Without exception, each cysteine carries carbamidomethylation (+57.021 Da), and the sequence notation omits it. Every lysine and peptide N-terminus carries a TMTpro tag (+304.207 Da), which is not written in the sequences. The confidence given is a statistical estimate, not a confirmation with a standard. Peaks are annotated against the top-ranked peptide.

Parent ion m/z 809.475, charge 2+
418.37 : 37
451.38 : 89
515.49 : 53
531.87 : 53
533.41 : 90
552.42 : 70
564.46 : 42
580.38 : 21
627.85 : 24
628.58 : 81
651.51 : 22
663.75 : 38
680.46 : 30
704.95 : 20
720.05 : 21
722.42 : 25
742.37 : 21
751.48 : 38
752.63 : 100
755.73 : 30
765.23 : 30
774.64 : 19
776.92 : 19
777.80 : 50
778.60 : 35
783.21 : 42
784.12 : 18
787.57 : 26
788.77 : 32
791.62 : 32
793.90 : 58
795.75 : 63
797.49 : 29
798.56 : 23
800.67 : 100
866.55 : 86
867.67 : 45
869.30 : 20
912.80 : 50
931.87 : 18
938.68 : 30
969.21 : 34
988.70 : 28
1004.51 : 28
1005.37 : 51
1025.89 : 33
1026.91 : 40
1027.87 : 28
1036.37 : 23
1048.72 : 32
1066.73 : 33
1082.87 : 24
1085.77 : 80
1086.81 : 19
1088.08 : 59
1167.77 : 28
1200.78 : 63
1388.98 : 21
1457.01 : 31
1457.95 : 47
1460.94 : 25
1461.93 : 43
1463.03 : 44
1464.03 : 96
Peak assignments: 451.38 -> y1; 552.42 -> y2; 651.51 -> y3; 752.63 -> y4; 938.68 -> y6; 1085.77 -> y7; 1200.78 -> y8; 418.37 -> b1; 533.41 -> b2; 680.46 -> b3; 751.48 -> b4; 866.55 -> b5; 1066.73 -> b7; 1167.77 -> b8; 515.49 -> b2-H2O; 800.67 -> p-H2O++; 1086.81 -> y7 isotope
What it could be:
#1 IDFADTVTK, 99%
PTMs: only the fixed ones; Matched intensity: 37%; Cleavages seen: 8 of 8; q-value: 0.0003; Organism: Homo sapiens; Neutral mass: 1616.935 Da; Order taken from the database: none

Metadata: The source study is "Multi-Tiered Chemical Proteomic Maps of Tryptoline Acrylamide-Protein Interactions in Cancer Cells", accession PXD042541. Species sampled: Homo sapiens. Human cancer cells treated with alkynylated stereoprobes; labelled proteins enriched and analysed by multiplexed chemoproteomic LC-MS/MS on Orbitrap Fusion/Eclipse. Sample details: strain: Ramos; material: cells. Protease for the digest: trypsin. Precursors were fragmented using CID. Fragment tolerance: 0.5 m/z.